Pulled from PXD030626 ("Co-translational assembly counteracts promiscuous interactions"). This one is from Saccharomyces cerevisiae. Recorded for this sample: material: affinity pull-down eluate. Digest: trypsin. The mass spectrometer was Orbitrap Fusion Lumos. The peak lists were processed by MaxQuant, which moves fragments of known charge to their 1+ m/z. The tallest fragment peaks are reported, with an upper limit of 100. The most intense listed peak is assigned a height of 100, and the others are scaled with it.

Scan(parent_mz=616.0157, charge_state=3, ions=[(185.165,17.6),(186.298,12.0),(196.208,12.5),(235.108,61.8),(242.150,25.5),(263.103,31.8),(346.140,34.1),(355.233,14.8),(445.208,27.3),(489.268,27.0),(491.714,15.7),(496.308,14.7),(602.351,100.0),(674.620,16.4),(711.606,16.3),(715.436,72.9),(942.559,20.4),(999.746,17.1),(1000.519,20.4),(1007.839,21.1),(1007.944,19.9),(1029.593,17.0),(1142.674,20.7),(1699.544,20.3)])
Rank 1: DFTVIQLSNLILDNIK
How sure: 0.90
Also possible: none
PTMs: none
Monoisotopic mass: 1845.0248 Da
Protein: Protein ECM30 (ECM30, Q06673)
Residues: 587-602
Taxon: Saccharomyces cerevisiae
Observed mass: 1845.025 Da
Peak identities: a2 at 235.108; IQ internal at 242.150; b2 at 263.103; b3-H2O at 346.140; IQL internal at 355.233; b4-H2O at 445.208; y4 at 489.268; y5 at 602.351; y6 at 715.436; y8 at 942.559; b9-H2O at 1000.519; y9 at 1029.593; y10 at 1142.674